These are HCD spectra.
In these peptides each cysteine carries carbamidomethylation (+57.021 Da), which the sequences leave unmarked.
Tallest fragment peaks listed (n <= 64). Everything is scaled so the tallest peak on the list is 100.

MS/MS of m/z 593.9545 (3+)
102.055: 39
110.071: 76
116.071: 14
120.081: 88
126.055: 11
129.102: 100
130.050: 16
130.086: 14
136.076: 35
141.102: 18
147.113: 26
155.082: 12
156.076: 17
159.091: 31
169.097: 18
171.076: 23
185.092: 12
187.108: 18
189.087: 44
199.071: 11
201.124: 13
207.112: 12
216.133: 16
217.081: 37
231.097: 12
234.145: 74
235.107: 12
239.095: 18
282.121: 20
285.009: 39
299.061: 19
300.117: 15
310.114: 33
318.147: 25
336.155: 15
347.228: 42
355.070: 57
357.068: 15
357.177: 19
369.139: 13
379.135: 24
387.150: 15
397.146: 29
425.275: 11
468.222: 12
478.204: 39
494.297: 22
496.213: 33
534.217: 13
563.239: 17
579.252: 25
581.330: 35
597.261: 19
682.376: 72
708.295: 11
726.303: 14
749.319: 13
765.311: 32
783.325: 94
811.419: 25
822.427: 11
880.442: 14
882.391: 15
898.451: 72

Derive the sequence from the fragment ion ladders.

For precursor m/z 593.9545 and charge 3+: neutral mass 1778.842 Da.

Here is the y series, read from the C-terminus and starting from water plus a proton (19.018):
y1 147.113: +128.095 = K
y2 234.145: +87.032 = S
y3 347.228: +113.083 = L/I
y4 494.297: +147.069 = F
y5 581.330: +87.033 = S
y6 682.376: +101.046 = T
y7 811.419: +129.043 = E
y8 898.451: +87.032 = S
From the last y ion to the whole peptide (MH+): 881.40 = residues left unassigned

Starting from a proton (1.007), the b series reads from the N-terminus:
b(n) 310.114: +309.107 = residues left unassigned
b(n) 397.146: +87.032 = S
b(n) 496.213: +99.067 = V
b(n) 597.261: +101.048 = T
b(n) 726.303: +129.042 = E
b(n) 783.325: +57.022 = G
b(n) 882.391: +99.066 = V

So far the sequence reads <gap 309.107>SVTEGVSETSFLSK, with masses in place of the unread parts. Read L as L or I.

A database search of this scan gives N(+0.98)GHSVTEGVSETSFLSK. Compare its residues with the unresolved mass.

309.107: N(+0.98)GH, 309.107 by calculation
Whole peptide: calculated 1778.832 Da, measured 1778.842.

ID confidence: near certain, 99%
Assigned peaks: 102.055 -> imm(E) | 110.071 -> imm(H) | 120.081 -> imm(F) | 129.102 -> y1-H2O | 130.086 -> y1-NH3 | 147.113 -> y1 | 169.097 -> internal SV-H2O | 171.076 -> internal TS-H2O | 187.108 -> internal SV | 189.087 -> internal TS | 199.071 -> internal SE-H2O | 201.124 -> internal VT | 207.112 -> internal SF-CO | 216.133 -> y2-H2O | 217.081 -> internal SE | 231.097 -> internal TE | 234.145 -> y2 | 235.107 -> internal SF | 282.121 -> a3 | 310.114 -> b3 | 318.147 -> internal TSF-H2O | 336.155 -> internal TSF | 347.228 -> y3 | 379.135 -> b4-H2O | 397.146 -> b4 | 468.222 -> a5 | 478.204 -> b5-H2O | 494.297 -> y4 | 496.213 -> b5 | 579.252 -> b6-H2O | 581.330 -> y5 | 597.261 -> b6 | 682.376 -> y6 | 708.295 -> b7-H2O | 726.303 -> b7 | 765.311 -> b8-H2O | 783.325 -> b8 | 811.419 -> y7 | 880.442 -> y8-H2O | 882.391 -> b9 | 898.451 -> y8